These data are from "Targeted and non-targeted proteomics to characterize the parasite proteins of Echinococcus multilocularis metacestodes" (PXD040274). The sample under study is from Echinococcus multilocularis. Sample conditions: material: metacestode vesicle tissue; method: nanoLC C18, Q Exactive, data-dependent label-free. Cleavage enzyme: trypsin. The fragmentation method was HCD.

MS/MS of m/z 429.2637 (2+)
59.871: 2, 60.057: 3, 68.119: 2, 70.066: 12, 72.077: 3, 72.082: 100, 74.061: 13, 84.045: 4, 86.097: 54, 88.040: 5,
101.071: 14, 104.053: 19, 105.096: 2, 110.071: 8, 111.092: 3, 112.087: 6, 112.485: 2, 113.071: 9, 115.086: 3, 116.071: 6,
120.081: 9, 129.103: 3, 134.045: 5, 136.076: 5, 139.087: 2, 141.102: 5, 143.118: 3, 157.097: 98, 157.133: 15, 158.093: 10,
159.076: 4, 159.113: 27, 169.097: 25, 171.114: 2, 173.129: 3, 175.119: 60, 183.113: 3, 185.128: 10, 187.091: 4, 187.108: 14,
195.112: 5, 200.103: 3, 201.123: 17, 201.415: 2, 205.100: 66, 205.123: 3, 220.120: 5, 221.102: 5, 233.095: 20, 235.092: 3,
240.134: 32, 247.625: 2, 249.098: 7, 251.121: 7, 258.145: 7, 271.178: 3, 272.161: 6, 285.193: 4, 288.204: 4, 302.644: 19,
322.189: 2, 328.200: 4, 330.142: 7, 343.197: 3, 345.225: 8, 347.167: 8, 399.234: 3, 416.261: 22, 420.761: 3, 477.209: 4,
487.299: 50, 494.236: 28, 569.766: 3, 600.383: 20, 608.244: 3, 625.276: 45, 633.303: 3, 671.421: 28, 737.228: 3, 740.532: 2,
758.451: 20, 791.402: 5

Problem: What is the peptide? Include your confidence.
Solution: VSALAAGLR
P(correct): 99%
Alternatives: none

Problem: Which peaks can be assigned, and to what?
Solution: y1 at 175.119, y2 at 288.204, y3 at 345.225, y4 at 416.261, y5 at 487.299, y6 at 600.383, y7 at 671.421, y8 at 758.451, b2 at 187.108, b3 at 258.145, y1-NH3 at 158.093, y2-NH3 at 271.178, y3-NH3 at 328.200, y4-NH3 at 399.234, b2-H2O at 169.097, b3-H2O at 240.134, a2 at 159.113, internal GL-CO at 143.118, internal AL-CO at 157.133, internal SA at 159.076, internal GL at 171.114, internal AL at 185.128, internal AAG at 200.103, internal SAL at 272.161, internal SALA at 343.197, imm. V at 72.082, imm. L/I at 86.097, imm. R-NH3 at 112.087

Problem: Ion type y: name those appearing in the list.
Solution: y1, y2, y3, y4, y5, y6, y7 and y8.